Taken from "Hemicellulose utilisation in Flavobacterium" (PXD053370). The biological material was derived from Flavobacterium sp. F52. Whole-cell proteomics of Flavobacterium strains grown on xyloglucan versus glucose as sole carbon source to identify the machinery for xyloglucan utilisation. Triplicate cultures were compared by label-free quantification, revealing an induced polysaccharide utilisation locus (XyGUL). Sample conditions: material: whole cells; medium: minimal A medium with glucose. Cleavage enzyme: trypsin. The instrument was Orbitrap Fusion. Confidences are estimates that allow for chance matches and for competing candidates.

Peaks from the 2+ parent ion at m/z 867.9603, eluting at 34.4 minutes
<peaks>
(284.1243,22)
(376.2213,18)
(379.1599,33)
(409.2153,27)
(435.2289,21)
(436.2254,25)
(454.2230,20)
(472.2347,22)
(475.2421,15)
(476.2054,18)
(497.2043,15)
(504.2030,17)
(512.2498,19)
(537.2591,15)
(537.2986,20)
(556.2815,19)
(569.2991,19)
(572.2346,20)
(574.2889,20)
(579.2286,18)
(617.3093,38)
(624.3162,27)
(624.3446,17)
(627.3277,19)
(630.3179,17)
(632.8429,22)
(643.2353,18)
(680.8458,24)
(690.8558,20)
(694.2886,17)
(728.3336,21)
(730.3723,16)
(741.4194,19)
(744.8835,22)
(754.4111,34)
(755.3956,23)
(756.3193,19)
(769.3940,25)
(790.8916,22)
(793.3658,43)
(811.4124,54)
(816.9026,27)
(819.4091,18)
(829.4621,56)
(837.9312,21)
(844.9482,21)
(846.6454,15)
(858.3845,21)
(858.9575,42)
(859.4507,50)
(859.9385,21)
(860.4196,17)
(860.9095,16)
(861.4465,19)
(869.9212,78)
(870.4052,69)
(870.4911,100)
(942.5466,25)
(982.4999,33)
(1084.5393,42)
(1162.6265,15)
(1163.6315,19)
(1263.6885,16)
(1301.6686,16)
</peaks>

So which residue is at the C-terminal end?
Arginine (R).

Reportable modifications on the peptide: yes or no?
Nope.

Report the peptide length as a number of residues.
The peptide is 15 residues long.

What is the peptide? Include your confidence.
IDDKTGYIVLAHFSR (very strong)

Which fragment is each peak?
409.2153: y_3, 617.3093: y_5, 829.4621: y_7, 942.5466: y_8, 1162.6265: y_10, 811.4124: y_14(2+), 472.2347: b_4, 793.3658: b_7, 454.2230: b_4-H2O, 858.9575: precursor-H2O(2+), 859.4507: precursor-NH3(2+), 376.2213: int(YIV), 1163.6315: y_10 isotope

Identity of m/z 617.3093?
For m/z 617.3093, the assignment is y_5: the last 5 residues (AHFSR), charge 1+.

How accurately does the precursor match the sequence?
-2.3 ppm, based on a calculated m/z of 867.9623.

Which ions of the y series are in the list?
y3, y5, y7, y8, y10 and y14.